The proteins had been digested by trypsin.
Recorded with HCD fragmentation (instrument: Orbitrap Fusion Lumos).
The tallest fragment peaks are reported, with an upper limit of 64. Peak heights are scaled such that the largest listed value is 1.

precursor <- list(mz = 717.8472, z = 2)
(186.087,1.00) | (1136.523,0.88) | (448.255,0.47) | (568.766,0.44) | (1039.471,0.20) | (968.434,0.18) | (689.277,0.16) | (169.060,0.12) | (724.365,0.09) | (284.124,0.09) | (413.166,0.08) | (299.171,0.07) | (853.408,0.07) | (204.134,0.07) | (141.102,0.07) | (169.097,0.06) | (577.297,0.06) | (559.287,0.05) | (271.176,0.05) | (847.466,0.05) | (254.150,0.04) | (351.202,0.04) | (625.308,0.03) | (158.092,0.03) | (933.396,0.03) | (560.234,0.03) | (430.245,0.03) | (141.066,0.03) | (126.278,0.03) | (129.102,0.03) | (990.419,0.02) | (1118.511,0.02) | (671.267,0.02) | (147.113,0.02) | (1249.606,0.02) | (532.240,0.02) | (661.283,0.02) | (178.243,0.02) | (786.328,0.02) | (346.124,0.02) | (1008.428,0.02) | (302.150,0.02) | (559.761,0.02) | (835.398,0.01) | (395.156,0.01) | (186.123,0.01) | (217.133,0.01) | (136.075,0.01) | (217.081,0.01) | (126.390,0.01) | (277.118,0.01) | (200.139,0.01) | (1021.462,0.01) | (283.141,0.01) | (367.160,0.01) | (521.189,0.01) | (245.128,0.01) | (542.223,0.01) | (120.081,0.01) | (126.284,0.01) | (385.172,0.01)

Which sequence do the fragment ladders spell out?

With m/z 717.8472 and charge 2+, the precursor has a neutral mass of 1433.680 Da.

y ladder, read from the C-terminal end, beginning with water plus a proton (19.018):
y1 147.113: +128.095 = K
y2 204.134: +57.021 = G
y3 351.202: +147.068 = F
y4 448.255: +97.053 = P
y5 577.297: +129.042 = E
y6 724.365: +147.068 = F
y7 853.408: +129.043 = E
y8 968.434: +115.026 = D
y9 1039.471: +71.037 = A
y10 1136.523: +97.052 = P
y11 1249.606: +113.083 = L/I
Last y ion to MH+: 185.08 = a gap consistent with A + N, or G + Q

b ions: N-terminus first, starting mass one proton (1.007):
b2 186.087: +185.080 = a gap consistent with A + N, or G + Q
b3 299.171: +113.084 = L/I

Reading, N- to C-terminus: [185.080]LPADEFEPFGK (unresolved stretches are given as masses). L stands for leucine or isoleucine, which have the same mass.

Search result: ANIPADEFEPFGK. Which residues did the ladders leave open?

The gap of 185.080 is AN, calculated 185.080.
Total: 1433.683 Da calculated, 1433.680 Da from the precursor.

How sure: 0.99
Peaks accounted for:
immonium F	120.081
y1-18	129.102
int. PA-28	141.102
y1	147.113
a2	158.092
b2-17	169.060
int. PA	169.097
b2	186.087
y2-18	186.123
y2	204.134
int. PF-28	217.133
int. PF	245.128
a3	271.176
int. EF	277.118
int. PAD	284.124
b3	299.171
int. PFG	302.150
y3	351.202
int. PADE	413.166
y4-18	430.245
y4	448.255
int. DEFE	521.189
y5-18	559.287
y10-18^2	559.761
int. PADEF	560.234
y10^2	568.766
y5	577.297
y11^2	625.308
int. PADEFE	689.277
y6	724.365
y7-18	835.398
y7	853.408
y8	968.434
y9-18	1021.462
y9	1039.471
y10-18	1118.511
y10	1136.523
y11	1249.606